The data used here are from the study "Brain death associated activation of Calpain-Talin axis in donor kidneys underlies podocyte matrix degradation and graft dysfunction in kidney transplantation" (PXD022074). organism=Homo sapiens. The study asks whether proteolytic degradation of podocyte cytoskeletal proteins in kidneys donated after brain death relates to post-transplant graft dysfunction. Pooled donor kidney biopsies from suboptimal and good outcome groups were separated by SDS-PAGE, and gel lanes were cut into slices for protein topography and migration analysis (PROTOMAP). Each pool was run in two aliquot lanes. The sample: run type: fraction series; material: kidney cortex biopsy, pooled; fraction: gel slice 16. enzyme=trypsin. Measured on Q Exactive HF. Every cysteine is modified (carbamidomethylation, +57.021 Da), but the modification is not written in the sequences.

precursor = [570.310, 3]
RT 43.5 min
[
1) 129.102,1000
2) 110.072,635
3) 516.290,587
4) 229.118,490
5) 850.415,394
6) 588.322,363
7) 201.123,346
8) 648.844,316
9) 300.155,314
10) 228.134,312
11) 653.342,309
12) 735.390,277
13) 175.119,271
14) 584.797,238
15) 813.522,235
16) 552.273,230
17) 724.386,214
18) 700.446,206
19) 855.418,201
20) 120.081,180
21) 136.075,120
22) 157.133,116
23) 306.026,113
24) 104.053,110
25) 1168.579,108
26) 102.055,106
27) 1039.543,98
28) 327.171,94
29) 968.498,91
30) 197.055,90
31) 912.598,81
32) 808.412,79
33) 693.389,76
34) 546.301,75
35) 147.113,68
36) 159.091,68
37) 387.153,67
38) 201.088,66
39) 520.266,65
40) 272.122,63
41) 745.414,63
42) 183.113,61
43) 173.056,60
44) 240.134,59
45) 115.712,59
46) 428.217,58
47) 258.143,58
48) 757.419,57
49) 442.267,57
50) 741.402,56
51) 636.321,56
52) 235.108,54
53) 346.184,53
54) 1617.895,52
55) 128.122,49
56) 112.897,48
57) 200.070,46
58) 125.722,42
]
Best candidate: VEAIKEALMAHGLGNR [99%]
PTMs: none
Backbone bonds with an ion: 12 of 15
Source protein: Delta-aminolevulinic acid dehydratase (ALAD, P13716)
Neutral mass: 1707.908 Da
What each peak is: 175.119 = y1, 346.184 = y3, 516.290 = y5, 653.342 = y6, 724.386 = y7, 855.418 = y8, 428.217 = y8++, 968.498 = y9, 1039.543 = y10, 1168.579 = y11, 584.797 = y11++, 648.844 = y12++, 229.118 = b2, 300.155 = b3, 741.402 = b7, 636.321 = y6-NH3, 588.322 = b11-H2O++, 201.123 = a2, 201.088 = EA internal, 228.134 = GLG internal, 240.134 = KE-H2O internal, 258.143 = KE internal, 442.267 = EAIK internal, 102.055 = imm. E, 104.053 = imm. M, 110.072 = imm. H